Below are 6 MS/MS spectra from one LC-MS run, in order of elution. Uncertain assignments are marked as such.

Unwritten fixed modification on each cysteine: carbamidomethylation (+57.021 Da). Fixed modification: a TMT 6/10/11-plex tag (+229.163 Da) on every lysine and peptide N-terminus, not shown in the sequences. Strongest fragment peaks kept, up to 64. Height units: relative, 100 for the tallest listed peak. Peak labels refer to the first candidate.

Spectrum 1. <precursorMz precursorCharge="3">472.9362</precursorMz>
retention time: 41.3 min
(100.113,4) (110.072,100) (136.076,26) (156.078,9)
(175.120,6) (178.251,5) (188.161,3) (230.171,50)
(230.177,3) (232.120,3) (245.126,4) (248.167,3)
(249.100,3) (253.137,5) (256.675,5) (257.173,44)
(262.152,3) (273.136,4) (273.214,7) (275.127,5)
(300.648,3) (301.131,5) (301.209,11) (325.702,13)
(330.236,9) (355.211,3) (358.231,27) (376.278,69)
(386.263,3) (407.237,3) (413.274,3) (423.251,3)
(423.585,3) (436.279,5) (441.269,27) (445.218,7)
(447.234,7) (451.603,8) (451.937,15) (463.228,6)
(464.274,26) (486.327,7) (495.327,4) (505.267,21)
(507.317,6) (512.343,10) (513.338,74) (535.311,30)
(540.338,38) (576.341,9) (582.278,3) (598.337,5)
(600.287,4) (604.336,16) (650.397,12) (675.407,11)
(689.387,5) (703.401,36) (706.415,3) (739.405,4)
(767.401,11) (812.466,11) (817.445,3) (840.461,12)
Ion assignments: 110.072 (immonium H) | 136.076 (immonium Y) | 230.171 (cleaved tag) | 257.173 (y2++) | 273.136 (int YH-CO) | 275.127 (int HH) | 301.131 (int YH) | 325.702 (y3++) | 330.236 (a1) | 358.231 (b1) | 376.278 (y1) | 407.237 (y4++) | 441.269 (b2-CH4SO) | 451.603 (parent-CH4SO+++) | 495.327 (y2-H2O) | 505.267 (b2) | 513.338 (y2) | 540.338 (b3-CH4SO) | 576.341 (a3) | 604.336 (b3) | 650.397 (y3) | 703.401 (b4-CH4SO) | 739.405 (a4) | 767.401 (b4) | 840.461 (b5-CH4SO)
ID: QM[+15.9949]VYHHK (high, 99%)
Elemental formula: C58[13C]8H103N15[15N]2O15S
Precursor mass error: +8.3 ppm
Cleavages seen: 6 of 6
Source protein: Ferredoxin (Dhaf_3403, B8FPI9)

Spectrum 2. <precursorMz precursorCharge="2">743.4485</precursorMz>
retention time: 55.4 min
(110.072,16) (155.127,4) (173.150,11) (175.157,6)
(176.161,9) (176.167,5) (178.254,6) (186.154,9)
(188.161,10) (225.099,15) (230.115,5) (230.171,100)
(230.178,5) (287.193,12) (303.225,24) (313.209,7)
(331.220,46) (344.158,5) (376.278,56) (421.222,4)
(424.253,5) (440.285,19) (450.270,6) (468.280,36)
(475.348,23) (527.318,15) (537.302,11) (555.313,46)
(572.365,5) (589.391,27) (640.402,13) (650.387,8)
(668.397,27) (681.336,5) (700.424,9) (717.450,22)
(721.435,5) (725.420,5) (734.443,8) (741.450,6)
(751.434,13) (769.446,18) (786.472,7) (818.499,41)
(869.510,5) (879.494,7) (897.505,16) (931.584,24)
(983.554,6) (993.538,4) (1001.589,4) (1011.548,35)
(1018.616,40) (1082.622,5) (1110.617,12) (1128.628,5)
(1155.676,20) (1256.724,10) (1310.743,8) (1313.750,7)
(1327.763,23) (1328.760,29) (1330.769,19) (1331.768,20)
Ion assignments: 110.072 (immonium H) | 225.099 (int HS) | 230.115 (int TQ) | 230.171 (cleaved tag) | 303.225 (a1) | 331.220 (b1) | 344.158 (int TQN) | 376.278 (y1) | 440.285 (a2) | 450.270 (b2-H2O) | 468.280 (b2) | 475.348 (y2) | 527.318 (a3) | 537.302 (b3-H2O) | 555.313 (b3) | 572.365 (y3-NH3) | 589.391 (y3) | 640.402 (a4) | 650.387 (b4-H2O) | 668.397 (b4) | 700.424 (y4-NH3) | 717.450 (y4) | 734.443 (parent-H2O++) | 741.450 (a5) | 751.434 (b5-H2O) | 769.446 (b5) | 818.499 (y5) | 869.510 (a6) | 879.494 (b6-H2O) | 897.505 (b6) | 931.584 (y6) | 983.554 (a7) | 993.538 (b7-H2O) | 1001.589 (y7-NH3) | 1011.548 (b7) | 1018.616 (y7) | 1082.622 (a8) | 1110.617 (b8) | 1155.676 (y8)
ID: THSLTQNVK (high, 99%)
Elemental formula: C59[13C]8H114N16[15N]2O19
Precursor mass error: +7.2 ppm
Cleavages seen: 8 of 8
Source protein: RNAP delta factor (Dhaf_4845, B8FZ88)

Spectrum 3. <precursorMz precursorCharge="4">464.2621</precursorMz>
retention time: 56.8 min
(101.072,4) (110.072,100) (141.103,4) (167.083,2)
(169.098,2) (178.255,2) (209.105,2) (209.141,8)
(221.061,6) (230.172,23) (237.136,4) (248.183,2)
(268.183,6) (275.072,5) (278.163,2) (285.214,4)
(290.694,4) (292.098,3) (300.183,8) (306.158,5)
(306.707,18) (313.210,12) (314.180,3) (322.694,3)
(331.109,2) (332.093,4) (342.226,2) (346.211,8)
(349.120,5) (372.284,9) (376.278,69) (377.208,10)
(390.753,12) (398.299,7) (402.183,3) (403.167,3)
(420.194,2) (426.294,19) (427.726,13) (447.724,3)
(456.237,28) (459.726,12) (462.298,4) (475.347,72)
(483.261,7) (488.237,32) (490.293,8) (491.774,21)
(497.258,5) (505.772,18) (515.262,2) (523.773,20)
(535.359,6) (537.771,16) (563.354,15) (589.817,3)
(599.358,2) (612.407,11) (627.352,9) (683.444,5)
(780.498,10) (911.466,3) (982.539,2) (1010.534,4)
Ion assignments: 101.072 (immonium Q) | 110.072 (immonium H) | 141.103 (int PA-CO) | 169.098 (int PA) | 209.105 (int AH) | 209.141 (int HV-CO) | 221.061 (int M[+31.9898]G) | 230.172 (cleaved tag) | 237.136 (int HV) | 292.098 (int QM[+31.9898]) | 306.158 (int PAH) | 306.707 (y3++) | 314.180 (b3++) | 342.226 (y4++) | 349.120 (int QM[+31.9898]G) | 376.278 (y1) | 377.208 (b1) | 390.753 (y5++) | 426.294 (b2-CH4SO) | 459.726 (b5++) | 462.298 (a2) | 475.347 (y2) | 488.237 (b6++) | 490.293 (b2) | 537.771 (b7++) | 563.354 (b3-CH4SO) | 599.358 (a3) | 612.407 (y3) | 627.352 (b3) | 683.444 (y4) | 780.498 (y5) | 911.466 (b6-CH4SO) | 1010.534 (b7-CH4SO)
ID: M[+15.9949]IHQM[+31.9898]GVPAHVK (fairly high, 90%)
Elemental formula: C75[13C]8H138N20[15N]2O21S2
Precursor mass error: +7.3 ppm
Cleavages seen: 10 of 11
Source protein: Stage 0 sporulation protein A homolog (Dhaf_3481, B8FQ38)

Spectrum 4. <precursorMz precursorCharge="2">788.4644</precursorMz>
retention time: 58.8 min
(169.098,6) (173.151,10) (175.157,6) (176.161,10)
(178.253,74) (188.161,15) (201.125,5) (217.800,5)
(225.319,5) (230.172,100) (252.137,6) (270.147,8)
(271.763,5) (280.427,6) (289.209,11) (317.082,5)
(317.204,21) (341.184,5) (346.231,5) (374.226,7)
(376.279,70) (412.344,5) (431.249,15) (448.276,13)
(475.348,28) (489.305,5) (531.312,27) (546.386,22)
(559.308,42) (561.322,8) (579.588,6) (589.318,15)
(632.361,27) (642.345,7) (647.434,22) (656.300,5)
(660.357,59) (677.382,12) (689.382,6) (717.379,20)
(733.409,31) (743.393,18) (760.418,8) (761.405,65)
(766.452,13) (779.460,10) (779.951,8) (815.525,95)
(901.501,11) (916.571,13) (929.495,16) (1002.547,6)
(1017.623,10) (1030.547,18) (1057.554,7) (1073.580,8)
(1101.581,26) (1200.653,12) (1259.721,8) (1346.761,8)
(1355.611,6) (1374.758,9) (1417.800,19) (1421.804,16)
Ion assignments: 169.098 (int PA) | 230.172 (cleaved tag) | 252.137 (int TPA-H2O) | 270.147 (int TPA) | 289.209 (a1) | 317.204 (b1) | 341.184 (int PATA) | 346.231 (a2) | 374.226 (b2) | 376.279 (y1) | 431.249 (b3) | 475.348 (y2) | 531.312 (a4) | 546.386 (y3) | 559.308 (b4) | 632.361 (a5) | 642.345 (b5-H2O) | 647.434 (y4) | 660.357 (b5) | 733.409 (a6) | 743.393 (b6-H2O) | 761.405 (b6) | 779.460 (parent-H2O++) | 779.951 (parent-NH3++) | 815.525 (y6) | 901.501 (a8) | 916.571 (y7) | 929.495 (b8) | 1002.547 (a9) | 1017.623 (y8) | 1030.547 (b9) | 1073.580 (a10) | 1101.581 (b10) | 1200.653 (b11) | 1259.721 (y11)
ID: SGGQTTPATAVK (high, 99%)
Elemental formula: C62[13C]8H120N16[15N]2O22
Precursor mass error: +6.9 ppm
Cleavages seen: 10 of 11
Source protein: Major membrane immunogen, membrane-anchored lipoprotein (Dhaf_1503, B8FP30)

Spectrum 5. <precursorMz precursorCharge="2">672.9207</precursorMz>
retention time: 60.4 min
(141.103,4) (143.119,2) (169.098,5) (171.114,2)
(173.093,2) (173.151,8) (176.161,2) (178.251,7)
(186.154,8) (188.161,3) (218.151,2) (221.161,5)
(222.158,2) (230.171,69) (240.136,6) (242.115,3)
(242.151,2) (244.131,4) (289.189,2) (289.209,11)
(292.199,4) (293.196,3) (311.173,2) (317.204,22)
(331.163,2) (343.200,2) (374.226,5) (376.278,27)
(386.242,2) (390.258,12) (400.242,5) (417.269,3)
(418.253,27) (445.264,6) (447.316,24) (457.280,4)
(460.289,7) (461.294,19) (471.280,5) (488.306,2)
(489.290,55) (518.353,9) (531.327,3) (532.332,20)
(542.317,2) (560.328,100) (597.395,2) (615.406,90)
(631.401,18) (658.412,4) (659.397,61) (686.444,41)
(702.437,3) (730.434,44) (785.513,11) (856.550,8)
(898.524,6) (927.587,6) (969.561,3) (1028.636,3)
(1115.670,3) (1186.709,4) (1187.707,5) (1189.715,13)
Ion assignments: 141.103 (int AP-CO) | 143.119 (int AV-CO) | 169.098 (int AP) | 171.114 (int AV) | 173.093 (int TA) | 230.171 (cleaved tag) | 240.136 (int APA) | 242.151 (int AAV) | 244.131 (int TAA) | 289.209 (a1) | 311.173 (int APAA) | 317.204 (b1) | 343.200 (int TAAV) | 376.278 (y1) | 390.258 (a2) | 400.242 (b2-H2O) | 418.253 (b2) | 447.316 (y2) | 461.294 (a3) | 471.280 (b3-H2O) | 489.290 (b3) | 518.353 (y3) | 532.332 (a4) | 542.317 (b4-H2O) | 560.328 (b4) | 597.395 (y4-H2O) | 615.406 (y4) | 631.401 (a5) | 659.397 (b5) | 686.444 (y5) | 702.437 (a6) | 730.434 (b6) | 785.513 (y6) | 856.550 (y7) | 898.524 (b8) | 927.587 (y8) | 969.561 (b9) | 1028.636 (y9)
ID: STAAVAPAAK (high, 99%)
Elemental formula: C54[13C]8H107N13[15N]2O17
Precursor mass error: +6.7 ppm
Cleavages seen: 9 of 9
Source protein: Peptidoglycan-binding LysM (Dhaf_2242, B8FSR2)

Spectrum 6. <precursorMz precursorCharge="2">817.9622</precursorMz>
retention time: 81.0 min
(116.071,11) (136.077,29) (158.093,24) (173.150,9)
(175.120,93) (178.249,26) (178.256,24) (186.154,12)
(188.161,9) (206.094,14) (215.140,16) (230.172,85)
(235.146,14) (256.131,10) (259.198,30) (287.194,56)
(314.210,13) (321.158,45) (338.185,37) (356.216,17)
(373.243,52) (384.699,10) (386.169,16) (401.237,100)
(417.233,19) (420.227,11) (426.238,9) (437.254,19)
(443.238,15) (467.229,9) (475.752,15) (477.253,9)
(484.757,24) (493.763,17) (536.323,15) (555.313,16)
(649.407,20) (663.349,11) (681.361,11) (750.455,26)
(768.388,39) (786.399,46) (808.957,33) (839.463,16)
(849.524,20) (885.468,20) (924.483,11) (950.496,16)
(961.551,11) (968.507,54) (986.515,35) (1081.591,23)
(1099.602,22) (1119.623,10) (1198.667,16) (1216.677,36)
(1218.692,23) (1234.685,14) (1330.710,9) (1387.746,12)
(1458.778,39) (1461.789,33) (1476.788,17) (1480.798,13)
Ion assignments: no ion series assigned
ID: no reliable match

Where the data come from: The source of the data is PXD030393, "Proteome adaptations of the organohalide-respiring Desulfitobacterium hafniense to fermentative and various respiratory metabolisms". Taxon: Desulfitobacterium hafniense DCB-2. Sample conditions: strain: DCB-2; material: cells; extract: OFF-Gel peptide fraction; fraction: 12. Proteins were cut into peptides with trypsin. The instrument was Orbitrap Fusion Lumos, and the fragmentation method was HCD.